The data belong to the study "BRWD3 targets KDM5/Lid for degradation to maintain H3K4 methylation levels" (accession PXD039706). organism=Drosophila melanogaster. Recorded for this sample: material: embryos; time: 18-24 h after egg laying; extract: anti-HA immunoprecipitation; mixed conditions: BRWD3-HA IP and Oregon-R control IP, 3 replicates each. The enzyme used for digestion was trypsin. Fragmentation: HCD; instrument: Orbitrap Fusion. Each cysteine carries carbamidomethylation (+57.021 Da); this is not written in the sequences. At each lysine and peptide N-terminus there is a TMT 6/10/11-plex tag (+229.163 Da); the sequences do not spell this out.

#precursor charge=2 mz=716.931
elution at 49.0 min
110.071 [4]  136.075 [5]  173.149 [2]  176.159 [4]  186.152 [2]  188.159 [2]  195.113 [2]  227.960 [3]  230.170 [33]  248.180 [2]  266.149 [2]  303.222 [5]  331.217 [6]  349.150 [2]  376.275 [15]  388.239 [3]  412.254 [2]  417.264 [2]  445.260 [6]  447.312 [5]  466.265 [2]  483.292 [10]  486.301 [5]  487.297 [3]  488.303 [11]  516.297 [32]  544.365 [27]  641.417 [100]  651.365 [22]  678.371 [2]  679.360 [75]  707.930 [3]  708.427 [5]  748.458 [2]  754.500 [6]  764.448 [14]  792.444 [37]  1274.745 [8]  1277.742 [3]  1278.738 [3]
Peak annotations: y1 at 376.275 | y2 at 447.312 | y3 at 544.365 | y4 at 641.417 | y5 at 754.500 | b1 at 331.217 | b2 at 388.239 | b3 at 445.260 | b4 at 516.297 | b5 at 679.360 | b6 at 792.444 | a1 at 303.222 | a3 at 417.264 | a4 at 488.303 | a5 at 651.365 | a6 at 764.448 | prec-H2O 2+ at 707.930 | int. PP at 195.113 | int. PPA at 266.149 | int. GGAY at 349.150 | imm(Y) at 136.075 | whole tag at 230.170
Proposed sequence: TGGAYIPPAK
Chance of being right: 99%
Alternatives: none close
PTMs: only the fixed ones | Explained intensity: 86% | Cleavages seen: 9 of 9 | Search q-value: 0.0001 | Source protein: Pre-mRNA-splicing factor CWC22 homolog (ncm, Q9VJ87) | Residues: 386-395 | Species: Drosophila melanogaster